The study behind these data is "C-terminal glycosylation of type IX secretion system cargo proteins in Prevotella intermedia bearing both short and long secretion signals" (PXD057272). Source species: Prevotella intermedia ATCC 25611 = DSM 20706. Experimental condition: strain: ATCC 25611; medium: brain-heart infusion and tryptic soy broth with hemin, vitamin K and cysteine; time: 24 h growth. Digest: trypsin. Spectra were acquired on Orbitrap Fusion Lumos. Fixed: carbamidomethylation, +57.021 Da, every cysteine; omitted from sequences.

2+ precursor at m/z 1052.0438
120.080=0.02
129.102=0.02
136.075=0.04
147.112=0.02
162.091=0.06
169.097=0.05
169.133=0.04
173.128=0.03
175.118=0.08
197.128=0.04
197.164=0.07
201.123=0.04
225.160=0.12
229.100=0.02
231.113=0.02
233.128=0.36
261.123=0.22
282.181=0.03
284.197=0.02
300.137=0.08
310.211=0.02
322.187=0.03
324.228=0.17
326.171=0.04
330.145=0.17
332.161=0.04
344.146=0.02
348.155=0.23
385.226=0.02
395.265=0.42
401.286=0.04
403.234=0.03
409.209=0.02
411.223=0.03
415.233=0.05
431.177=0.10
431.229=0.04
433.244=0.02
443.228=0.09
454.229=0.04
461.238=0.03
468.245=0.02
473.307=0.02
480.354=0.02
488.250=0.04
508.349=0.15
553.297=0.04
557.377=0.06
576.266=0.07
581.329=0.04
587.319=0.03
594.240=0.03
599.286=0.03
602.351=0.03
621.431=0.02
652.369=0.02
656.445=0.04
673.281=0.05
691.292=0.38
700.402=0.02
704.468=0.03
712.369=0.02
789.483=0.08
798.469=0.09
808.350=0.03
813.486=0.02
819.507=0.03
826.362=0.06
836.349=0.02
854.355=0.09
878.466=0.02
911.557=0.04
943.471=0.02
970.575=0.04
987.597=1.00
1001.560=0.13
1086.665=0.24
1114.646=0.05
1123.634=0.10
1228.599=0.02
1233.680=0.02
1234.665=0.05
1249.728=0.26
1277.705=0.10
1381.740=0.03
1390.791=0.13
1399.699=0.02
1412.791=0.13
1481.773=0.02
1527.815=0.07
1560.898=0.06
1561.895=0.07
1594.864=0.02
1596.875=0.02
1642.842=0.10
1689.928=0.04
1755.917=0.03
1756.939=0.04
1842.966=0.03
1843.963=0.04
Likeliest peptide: (+26.02)-AYSLDDYYVPAYVGVLIR
Probability correct: 90%
Mods: an acetaldehyde adduct on the N-terminus | Theoretical neutral mass: 2102.0724 Da | Precursor error: +0.3 ppm | Share of listed intensity explained: 60% | Backbone bonds with an ion: 13 of 17 | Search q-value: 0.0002 | Taxon: Prevotella intermedia | Neutral mass: 2102.073 Da | Residues whose order the peaks leave open: A1-Y2, P10-A11, G14-V15
Peak labels:
136.075 Y immonium
169.097 PA internal
169.133 VP-CO internal
173.128 SL-CO internal
175.118 y_1
197.128 VP internal
201.123 SL internal
233.128 a_2
261.123 b_2
330.145 b_3-H2O
332.161 PAY internal
344.146 LDD internal
348.155 b_3
401.286 y_3
431.177 SLDD internal
431.229 YVPA internal
433.244 a_4
443.228 b_4-H2O
461.238 b_4
488.250 PAYVG internal
557.377 y_5
576.266 b_5
587.319 PAYVGV internal
656.445 y_6
673.281 b_6-H2O
691.292 b_6
819.507 y_7
826.362 a_7
836.349 b_7-H2O
854.355 b_7
878.466 y_15++
970.575 y_9-NH3
987.597 y_9
1086.665 y_10
1249.728 y_11
1412.791 y_12
1527.815 y_13
1642.842 y_14
1755.917 y_15
1842.966 y_16
1843.963 y_16 13C